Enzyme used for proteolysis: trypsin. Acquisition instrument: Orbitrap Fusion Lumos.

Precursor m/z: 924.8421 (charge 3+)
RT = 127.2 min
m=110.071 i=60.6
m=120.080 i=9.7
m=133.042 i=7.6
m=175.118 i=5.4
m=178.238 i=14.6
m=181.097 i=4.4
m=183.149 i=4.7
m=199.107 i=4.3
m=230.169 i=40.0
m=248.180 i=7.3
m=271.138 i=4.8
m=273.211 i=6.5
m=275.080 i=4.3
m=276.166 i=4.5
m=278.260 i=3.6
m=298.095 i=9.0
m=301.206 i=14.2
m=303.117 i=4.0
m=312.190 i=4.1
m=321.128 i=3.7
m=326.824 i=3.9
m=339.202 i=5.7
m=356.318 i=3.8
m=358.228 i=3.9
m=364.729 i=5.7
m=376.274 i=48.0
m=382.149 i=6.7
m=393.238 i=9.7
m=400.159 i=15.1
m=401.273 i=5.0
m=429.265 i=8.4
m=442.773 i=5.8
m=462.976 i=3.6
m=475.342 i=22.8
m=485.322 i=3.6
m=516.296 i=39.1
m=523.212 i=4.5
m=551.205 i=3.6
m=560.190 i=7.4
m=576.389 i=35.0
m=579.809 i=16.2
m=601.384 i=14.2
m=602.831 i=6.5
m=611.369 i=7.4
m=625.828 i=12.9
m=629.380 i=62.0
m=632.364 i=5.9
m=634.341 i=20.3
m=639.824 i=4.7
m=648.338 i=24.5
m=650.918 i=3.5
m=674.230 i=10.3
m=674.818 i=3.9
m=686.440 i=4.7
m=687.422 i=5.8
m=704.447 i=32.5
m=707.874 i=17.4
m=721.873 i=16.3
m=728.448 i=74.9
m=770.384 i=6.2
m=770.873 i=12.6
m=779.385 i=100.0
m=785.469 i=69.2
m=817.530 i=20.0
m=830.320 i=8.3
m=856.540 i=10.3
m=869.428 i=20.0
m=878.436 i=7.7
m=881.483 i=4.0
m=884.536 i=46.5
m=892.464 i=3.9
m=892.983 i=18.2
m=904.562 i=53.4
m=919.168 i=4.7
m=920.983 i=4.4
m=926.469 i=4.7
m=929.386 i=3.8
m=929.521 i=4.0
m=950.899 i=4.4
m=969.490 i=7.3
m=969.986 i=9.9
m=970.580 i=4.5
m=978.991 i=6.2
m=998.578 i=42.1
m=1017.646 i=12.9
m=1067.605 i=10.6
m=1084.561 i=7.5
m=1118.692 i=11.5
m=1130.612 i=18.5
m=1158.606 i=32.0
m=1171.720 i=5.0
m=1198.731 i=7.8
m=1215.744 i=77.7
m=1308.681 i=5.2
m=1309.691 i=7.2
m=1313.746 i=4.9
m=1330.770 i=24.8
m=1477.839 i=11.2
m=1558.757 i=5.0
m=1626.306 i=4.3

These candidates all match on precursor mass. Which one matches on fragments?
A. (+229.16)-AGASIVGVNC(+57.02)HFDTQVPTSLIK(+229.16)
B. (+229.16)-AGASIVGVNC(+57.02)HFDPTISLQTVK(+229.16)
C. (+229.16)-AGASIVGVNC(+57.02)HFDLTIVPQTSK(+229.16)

Option B.

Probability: 99%
Peak identities: 779.39 (b13^2+); 1215.74 (y9); 728.45 (b6); 785.47 (b7); 629.38 (b5); 110.07 (Imm-H); 904.56 (y6); 376.27 (y1); 884.54 (b8); 998.58 (b9); 230.17 (tag ion); 516.30 (b4); 576.39 (y3); 704.45 (y4); 1158.61 (b10); 1330.77 (y10); 648.34 (b11^2+); 475.34 (y2); 869.43 (b15-18^2+); 817.53 (y5); 1130.61 (a10); 721.87 (b12^2+); 400.16 (internal-HFD); 601.38 (a5); 301.21 (b1); 1017.65 (y7); 770.87 (b13-17^2+); 1118.69 (y8); 1477.84 (y11); 856.54 (a8); 969.99 (b17-17^2+); 120.08 (Imm-F); 298.10 (internal-C(+57.02)H); 429.27 (b3); 878.44 (b15^2+); 133.04 (Imm-C(cam)); 560.19 (internal-C(+57.02)HFD); 611.37 (b5-18); 969.49 (b17-18^2+); 273.21 (a1); 770.38 (b13-18^2+); 687.42 (y4-17); 401.27 (a3); 1313.75 (y10-17); 271.14 (internal-GVN); 919.17 (prec-17^3+); 926.47 (b16-17^2+); 686.44 (y4-18); 639.82 (b11-17^2+); 970.58 (a9); 181.10 (internal-PT-18); 199.11 (internal-PT); 275.08 (internal-NC(+57.02)); 312.19 (internal-PTI); 358.23 (b2)